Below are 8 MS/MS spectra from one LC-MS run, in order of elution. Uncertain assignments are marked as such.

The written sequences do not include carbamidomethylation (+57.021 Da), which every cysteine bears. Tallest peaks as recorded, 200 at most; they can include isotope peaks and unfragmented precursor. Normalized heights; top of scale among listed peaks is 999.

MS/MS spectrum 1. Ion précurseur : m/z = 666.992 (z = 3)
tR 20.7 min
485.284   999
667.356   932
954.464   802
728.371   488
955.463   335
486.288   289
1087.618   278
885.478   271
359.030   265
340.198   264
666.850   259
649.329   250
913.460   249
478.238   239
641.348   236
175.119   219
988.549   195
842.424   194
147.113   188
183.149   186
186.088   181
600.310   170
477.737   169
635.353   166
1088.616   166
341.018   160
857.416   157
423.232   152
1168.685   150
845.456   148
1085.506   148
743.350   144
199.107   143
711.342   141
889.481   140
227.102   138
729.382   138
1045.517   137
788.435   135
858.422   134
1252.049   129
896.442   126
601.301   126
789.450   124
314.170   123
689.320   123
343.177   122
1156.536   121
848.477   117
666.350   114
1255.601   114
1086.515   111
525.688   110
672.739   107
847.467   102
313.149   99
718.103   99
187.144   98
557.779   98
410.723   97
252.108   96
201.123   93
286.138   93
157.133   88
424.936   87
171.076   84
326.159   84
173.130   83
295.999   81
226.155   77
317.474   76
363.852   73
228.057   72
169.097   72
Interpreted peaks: 175.119 [y1], 186.088 [b2], 340.198 [PNK internal], 477.737 [y8++], 478.238 [y8++ isotope], 485.284 [y4], 486.288 [y4 isotope], 600.310 [y5], 641.348 [PNKVAM internal], 711.342 [y6-NH3], 728.371 [y6], 743.350 [b7], 842.424 [b8], 857.416 [y7], 858.422 [y7 isotope], 896.442 [b9-NH3], 913.460 [b9], 954.464 [y8], 955.463 [y8 isotope], 1085.506 [y9], 1086.515 [y9 isotope], 1156.536 [y10], 1255.601 [y11]
Peptide matches:
- ANMSPNKVAMPEQDPNVR via the M+1 peak: 0.99
Mods: none | Source protein: Glutamate synthase (NADPH), homotetrameric (gltA, B0MGB5) | Residues: 2-19 | Organism: Anaerostipes caccae | Neutral mass: 1997.954 Da (M+1 peak)

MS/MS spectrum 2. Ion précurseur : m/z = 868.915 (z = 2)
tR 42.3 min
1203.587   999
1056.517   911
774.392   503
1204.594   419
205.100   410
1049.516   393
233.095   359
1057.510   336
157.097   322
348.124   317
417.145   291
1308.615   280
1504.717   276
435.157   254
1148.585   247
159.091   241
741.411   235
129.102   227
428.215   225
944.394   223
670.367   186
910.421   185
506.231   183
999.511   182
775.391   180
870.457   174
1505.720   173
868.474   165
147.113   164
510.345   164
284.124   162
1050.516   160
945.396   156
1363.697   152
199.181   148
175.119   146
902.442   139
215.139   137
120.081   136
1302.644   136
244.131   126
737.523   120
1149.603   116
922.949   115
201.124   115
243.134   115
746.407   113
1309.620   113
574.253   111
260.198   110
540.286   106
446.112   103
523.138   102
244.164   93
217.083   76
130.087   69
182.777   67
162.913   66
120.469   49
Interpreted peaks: 120.081 [immonium F], 129.102 [y1-H2O], 130.087 [y1-NH3], 147.113 [y1], 205.100 [a2], 233.095 [b2], 260.198 [y2], 348.124 [b3], 417.145 [b4-H2O], 435.157 [b4], 510.345 [y4], 670.367 [y5], 741.411 [y6], 999.511 [y8], 1056.517 [y9], 1203.587 [y10], 1204.594 [y10 isotope], 1302.644 [y11], 1504.717 [y13], 1505.720 [y13 isotope]
Peptide matches:
- TMDSVFGEEACHILK: 0.90
Mods: only the fixed ones | Source protein: GHMP kinase, N-terminal domain protein (ANACAC_01002, B0MBI1) | Residues: 402-416 | Organism: Anaerostipes caccae | Neutral mass: 1735.815 Da

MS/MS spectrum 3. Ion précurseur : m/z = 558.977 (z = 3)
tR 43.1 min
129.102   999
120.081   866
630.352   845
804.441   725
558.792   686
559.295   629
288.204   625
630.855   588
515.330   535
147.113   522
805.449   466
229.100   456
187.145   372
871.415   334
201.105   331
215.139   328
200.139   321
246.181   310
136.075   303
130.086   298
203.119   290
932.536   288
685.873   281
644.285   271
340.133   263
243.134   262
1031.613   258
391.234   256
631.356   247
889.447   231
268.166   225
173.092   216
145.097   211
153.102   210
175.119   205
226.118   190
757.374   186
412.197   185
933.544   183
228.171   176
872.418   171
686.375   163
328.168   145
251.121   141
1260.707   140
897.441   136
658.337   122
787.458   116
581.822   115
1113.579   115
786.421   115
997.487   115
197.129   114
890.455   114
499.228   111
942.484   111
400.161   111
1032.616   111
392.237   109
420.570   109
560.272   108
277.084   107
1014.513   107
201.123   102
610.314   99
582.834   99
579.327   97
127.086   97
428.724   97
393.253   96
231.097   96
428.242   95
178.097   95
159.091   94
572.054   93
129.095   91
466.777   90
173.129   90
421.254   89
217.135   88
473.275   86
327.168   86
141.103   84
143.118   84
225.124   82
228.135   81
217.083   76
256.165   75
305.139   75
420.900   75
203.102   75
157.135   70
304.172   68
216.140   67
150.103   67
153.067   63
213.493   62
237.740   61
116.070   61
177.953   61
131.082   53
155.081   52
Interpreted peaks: 120.081 [immonium F], 129.102 [y1-H2O], 130.086 [y1-NH3], 145.097 [a2], 147.113 [y1], 155.081 [b2-H2O], 159.091 [immonium W], 173.092 [b2], 197.129 [y3++], 228.171 [y2-H2O], 246.181 [y2], 268.166 [b3-H2O], 328.168 [PMV internal], 393.253 [y3], 412.197 [PQW internal], 466.777 [y7++], 579.327 [y4], 581.822 [y9++], 630.352 [y10++], 630.855 [y10++ isotope], 631.356 [y10++ 2nd isotope], 658.337 [PQWFV internal], 685.873 [y11-H2O++], 686.375 [y11-H2O++ isotope], 804.441 [y6], 805.449 [y6 isotope], 932.536 [y7], 933.544 [y7 isotope], 1031.613 [y8], 1032.616 [y8 isotope]
Peptide matches:
- ATIEPMVKPQWFVK via the M+1 peak: 0.99
Mods: none | Source protein: Valine--tRNA ligase (valS, B0M9F8) | Residues: 351-364 | Organism: Anaerostipes caccae | Neutral mass: 1673.909 Da (M+1 peak)

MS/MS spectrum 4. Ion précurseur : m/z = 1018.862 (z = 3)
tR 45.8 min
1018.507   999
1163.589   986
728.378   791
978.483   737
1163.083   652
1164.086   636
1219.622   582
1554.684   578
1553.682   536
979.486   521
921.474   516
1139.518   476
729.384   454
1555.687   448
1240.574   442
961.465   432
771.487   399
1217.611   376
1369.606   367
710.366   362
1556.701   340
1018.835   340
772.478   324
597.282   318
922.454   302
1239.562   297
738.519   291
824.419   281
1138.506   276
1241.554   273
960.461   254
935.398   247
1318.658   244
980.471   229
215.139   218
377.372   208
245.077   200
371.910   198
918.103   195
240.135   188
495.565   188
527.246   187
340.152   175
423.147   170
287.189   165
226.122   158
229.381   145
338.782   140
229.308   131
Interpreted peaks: 215.139 [a2], 245.077 [DE internal], 340.152 [b3-H2O], 597.282 [y5], 710.366 [y6], 728.378 [b6], 729.384 [b6 isotope], 961.465 [y10-NH3], 978.483 [y10], 979.486 [y10 isotope], 1138.506 [y11], 1139.518 [y11 isotope], 1163.083 [b22-NH3++], 1163.589 [b22-NH3++ isotope], 1164.086 [b22-NH3++ 2nd isotope], 1219.622 [b23-NH3++], 1239.562 [y12], 1240.574 [y12 isotope], 1553.682 [y15], 1554.684 [y15 isotope], 1555.687 [y15 2nd isotope], 1556.701 [y15 3rd isotope]
Peptide matches:
- ELDEKIPLKYGVLGQETCGPGGIAYGMR via the M+3 peak: 0.60
- ELDEKIPLKYGVLGQ(deam)ETCGPGGIAYGMR via the M+2 peak: 0.30
The extra dalton could be deamidation or an isotope peak.
Source protein: Maltose-6'-phosphate glucosidase MalH (malH, B0MHY0) | Residues: 119-146 | Organism: Anaerostipes caccae | Neutral mass: 3053.564 Da (M+3 peak)

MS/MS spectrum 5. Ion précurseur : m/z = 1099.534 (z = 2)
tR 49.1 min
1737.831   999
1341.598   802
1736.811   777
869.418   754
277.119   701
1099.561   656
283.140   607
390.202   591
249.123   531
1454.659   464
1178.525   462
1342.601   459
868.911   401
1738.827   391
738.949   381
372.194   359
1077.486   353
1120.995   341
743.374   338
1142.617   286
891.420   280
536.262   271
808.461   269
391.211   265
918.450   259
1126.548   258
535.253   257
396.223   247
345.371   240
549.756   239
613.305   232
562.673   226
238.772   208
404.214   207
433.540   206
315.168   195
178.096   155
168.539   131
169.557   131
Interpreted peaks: 249.123 [a2], 277.119 [b2], 283.140 [PGQ internal], 315.168 [y3-H2O], 372.194 [b3-H2O], 390.202 [b3], 396.223 [PGQI internal], 404.214 [y4], 535.253 [y5], 743.374 [b7], 868.911 [y17++], 869.418 [y17++ isotope], 891.420 [y9], 1077.486 [y11], 1178.525 [y12], 1341.598 [y13], 1342.601 [y13 isotope], 1736.811 [y17]
Peptide matches:
- EFIAPGQIYTGEGALDMAEGK via the M+1 peak: 0.98
Mods: none | Source protein: Alcohol dehydrogenase, iron-dependent (ANACAC_03488, B0MIN3) | Residues: 4-24 | Organism: Anaerostipes caccae | Neutral mass: 2197.053 Da (M+1 peak)

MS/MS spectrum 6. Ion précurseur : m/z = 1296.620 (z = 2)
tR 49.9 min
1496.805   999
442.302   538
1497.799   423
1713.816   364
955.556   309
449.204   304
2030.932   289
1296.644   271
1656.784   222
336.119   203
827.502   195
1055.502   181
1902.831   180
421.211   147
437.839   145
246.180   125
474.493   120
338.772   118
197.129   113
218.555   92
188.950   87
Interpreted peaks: 197.129 [PV internal], 246.180 [y2], 336.119 [b3], 421.211 [a4], 442.302 [y4], 449.204 [b4], 827.502 [y8], 955.556 [y10], 1496.805 [y16], 1497.799 [y16 isotope], 1713.816 [y18], 2030.932 [y21]
Peptide matches:
- N(deam)GYLIEGMGCPGGCVAGAGTNIPVVK: 0.90
Mods: deamidation on N1 | Source protein: 4Fe-4S binding domain protein (ANACAC_03651, B0MJ46) | Residues: 447-472 | Organism: Anaerostipes caccae | Neutral mass: 2591.225 Da

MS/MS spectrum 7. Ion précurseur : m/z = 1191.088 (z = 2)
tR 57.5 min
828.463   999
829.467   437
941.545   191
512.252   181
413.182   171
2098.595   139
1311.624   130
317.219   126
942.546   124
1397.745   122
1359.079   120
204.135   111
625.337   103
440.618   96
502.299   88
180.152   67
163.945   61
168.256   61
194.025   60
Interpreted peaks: 204.135 [y2], 317.219 [y3], 413.182 [PWE internal], 512.252 [PWEV internal], 625.337 [PWEVL internal], 828.463 [y7], 829.467 [y7 isotope], 941.545 [y8], 942.546 [y8 isotope], 1397.745 [y13]
Peptide matches:
- AVNTSDFM(ox)TADAAQIPWEVLGK via the M+1 peak: 0.60
- something else: 0.40
Neutral mass: 2380.161 Da (M+1 peak)

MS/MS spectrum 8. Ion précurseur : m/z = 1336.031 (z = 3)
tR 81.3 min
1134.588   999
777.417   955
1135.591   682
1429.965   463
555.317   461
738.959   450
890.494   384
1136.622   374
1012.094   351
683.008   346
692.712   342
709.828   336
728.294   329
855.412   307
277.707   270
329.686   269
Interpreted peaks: 555.317 [b5], 777.417 [y7], 890.494 [y8], 1134.588 [y10], 1135.591 [y10 isotope]
Peptide matches:
- EVVNIPIVGTVTAGEPIIATENVEDYFPM(ox)LPEFIGSK via the M+1 peak: 0.50
- EVVNIPIVGTVTAGEPIIATENVEDYFP(ox)MLPEFIGSK via the M+1 peak: 0.10
- something else: 0.40
These differ only in where the modification sits.
Neutral mass: 4005.071 Da (M+1 peak)

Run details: The study covers Anaerostipes caccae and Pseudoramibacter alactolyticus. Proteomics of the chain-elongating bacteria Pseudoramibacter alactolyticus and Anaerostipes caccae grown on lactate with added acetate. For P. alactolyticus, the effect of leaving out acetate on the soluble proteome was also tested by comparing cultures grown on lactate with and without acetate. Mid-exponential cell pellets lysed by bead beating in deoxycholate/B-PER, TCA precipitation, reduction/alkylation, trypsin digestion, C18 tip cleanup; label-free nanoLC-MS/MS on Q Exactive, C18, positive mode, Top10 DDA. Sample details: material: cells; time: mid-exponential phase. The digest was prepared with trypsin. The instrument was Q Exactive, and the fragmentation method was HCD.